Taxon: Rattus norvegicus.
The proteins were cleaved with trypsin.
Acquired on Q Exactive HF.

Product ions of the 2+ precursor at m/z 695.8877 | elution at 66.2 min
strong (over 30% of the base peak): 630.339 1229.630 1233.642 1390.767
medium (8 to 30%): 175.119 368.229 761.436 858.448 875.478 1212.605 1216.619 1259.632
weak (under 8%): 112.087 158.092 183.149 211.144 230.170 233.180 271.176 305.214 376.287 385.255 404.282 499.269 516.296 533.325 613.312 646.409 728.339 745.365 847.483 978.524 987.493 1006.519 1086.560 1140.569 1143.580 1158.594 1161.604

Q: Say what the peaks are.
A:
112.087  immonium R-NH3
158.092  y1-NH3
175.119  y1
271.176  y2-NH3
305.214  intact tag
368.229  y3-NH3
376.287  a1
385.255  y3
404.282  b1
499.269  y4-NH3
516.296  y4
533.325  b2
613.312  y5-NH3
630.339  y5
646.409  b3
728.339  y6-NH3
745.365  y6
761.436  b4
847.483  a5
858.448  y7
875.478  b5
978.524  a6
987.493  y8
1006.519  b6
1390.767  p

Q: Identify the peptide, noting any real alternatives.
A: (+304.21)-VELDNMPLR (confidence 99%)

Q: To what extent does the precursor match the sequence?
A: The calculated m/z comes out at 695.8878, for an error of -0.2 ppm.

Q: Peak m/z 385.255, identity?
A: The peak at m/z 385.255 is y3: the last 3 residues (PLR), charge 1+.